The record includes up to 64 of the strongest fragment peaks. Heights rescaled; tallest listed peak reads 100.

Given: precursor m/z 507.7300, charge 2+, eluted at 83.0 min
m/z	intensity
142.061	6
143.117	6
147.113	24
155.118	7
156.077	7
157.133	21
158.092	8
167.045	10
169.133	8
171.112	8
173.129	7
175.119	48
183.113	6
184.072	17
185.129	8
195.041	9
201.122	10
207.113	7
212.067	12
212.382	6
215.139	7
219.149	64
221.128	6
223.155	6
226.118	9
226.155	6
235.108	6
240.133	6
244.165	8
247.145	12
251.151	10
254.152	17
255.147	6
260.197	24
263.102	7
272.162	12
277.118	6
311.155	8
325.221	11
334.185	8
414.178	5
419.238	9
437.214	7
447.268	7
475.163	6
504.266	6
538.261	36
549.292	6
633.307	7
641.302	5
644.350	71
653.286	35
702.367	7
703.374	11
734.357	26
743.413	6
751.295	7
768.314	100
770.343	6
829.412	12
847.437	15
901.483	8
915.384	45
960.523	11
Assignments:
ion	m/z
y1 +R	175.12
y3 +FD	437.21
y4 +T	538.26
y5 +D	653.29
y6 +D	768.31
y7 +F	915.38
b2 +VF	247.15
y1-NH3	158.09
y6-NH3	751.30
a2	219.15
Assignment: VFDDTFDR
Estimated confidence: high, 99%
Modifications: none | Formula: C45H63N11O16 | Theoretical neutral mass: 1013.4454 Da | Precursor mass error: +0.0 ppm | Explained intensity: 39% | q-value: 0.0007 | Residues the ladder does not order: F6-D7

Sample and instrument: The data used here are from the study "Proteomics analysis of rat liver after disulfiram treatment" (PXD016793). The sample was taken from Rattus norvegicus. Conditions of this sample: strain: Sprague-Dawley; material: liver; treatment: none (standard diet alone); dose: 0 mg/kg body weight; medium: standard diet; time: 12 weeks. Digestion of the proteins employed trypsin. Instrument: Q Exactive, HCD.